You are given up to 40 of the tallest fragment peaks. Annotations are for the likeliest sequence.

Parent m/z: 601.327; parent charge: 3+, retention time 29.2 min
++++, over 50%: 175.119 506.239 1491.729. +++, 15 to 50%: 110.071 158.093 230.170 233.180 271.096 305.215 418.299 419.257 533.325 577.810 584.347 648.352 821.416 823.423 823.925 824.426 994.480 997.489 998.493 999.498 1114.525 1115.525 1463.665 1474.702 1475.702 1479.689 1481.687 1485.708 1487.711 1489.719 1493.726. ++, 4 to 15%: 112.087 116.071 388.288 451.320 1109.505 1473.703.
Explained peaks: 175.119 [y1 +R], 506.239 [y4 +AME], 577.810 [y7++ +SK[TMTpro]E], 418.299 [b1 +[TMTpro]-I], 533.325 [b2 +D], 648.352 [b3 +D], 584.347 [b5++ +SK[TMTpro]], 158.093 [y1-NH3], 112.087 [imm(R-NH3)], 305.215 [whole tag]
Shortlist:
- [TMTpro]-IDDSK[TMTpro]EAMER 0.99
Elemental formula: C63[13C]14H130N16[15N]4O26S; Monoisotopic mass: 1800.9537 Da; Backbone bonds with an ion: 6 of 9; Species: Homo sapiens

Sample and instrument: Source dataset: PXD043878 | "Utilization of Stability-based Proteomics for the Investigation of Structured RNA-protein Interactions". The sample was sourced from Homo sapiens. LNCaP nuclear lysates treated with RNA ligands; SPROX, TPP or triple helix pulldown; iFASP digestion, TMT 16-plex labelling, offline C18 cleanup; LC-MS/MS on Orbitrap Exploris 480. Proteins were proteolysed with trypsin. The instrument in this experiment was Orbitrap Exploris 480; ions were fragmented by HCD.